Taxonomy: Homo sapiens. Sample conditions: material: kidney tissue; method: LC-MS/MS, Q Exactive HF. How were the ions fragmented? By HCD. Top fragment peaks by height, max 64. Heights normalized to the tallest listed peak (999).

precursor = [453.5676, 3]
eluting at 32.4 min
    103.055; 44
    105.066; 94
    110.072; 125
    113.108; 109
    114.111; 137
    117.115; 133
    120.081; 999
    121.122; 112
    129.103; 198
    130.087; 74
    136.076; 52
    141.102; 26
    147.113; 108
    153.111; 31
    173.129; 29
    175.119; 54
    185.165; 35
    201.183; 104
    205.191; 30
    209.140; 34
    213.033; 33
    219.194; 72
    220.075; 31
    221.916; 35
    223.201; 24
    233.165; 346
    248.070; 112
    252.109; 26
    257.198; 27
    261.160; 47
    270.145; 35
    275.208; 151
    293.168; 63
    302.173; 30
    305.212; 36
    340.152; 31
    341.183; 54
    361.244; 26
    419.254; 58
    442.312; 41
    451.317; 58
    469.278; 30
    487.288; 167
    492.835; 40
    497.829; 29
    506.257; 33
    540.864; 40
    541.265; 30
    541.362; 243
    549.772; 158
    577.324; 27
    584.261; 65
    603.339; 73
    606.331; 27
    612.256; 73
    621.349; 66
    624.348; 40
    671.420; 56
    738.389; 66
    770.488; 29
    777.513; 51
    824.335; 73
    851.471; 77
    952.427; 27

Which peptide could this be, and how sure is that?
FLSC(+57.02)LNHPDKK (near certain, 99%)

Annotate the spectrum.
120.081 imm(F); 233.165 a2; 129.103 y1-H2O; 487.288 y4; 549.772 y9++; 275.208 y2; 110.072 imm(H); 248.070 SC(+57.02) internal; 147.113 y1; 851.471 y7; 130.087 y1-NH3; 738.389 y6; 341.183 PDK internal; 261.160 b2; 624.348 y5; 506.257 y8++; 220.075 SC(+57.02)-CO internal; 469.278 y4-H2O; 257.198 y2-H2O; 606.331 y5-H2O; 952.427 b8-NH3; 252.109 NH internal

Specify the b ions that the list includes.
b2.

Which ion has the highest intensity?
mz=120.081; ion=imm(F); description=the immonium ion of phenylalanine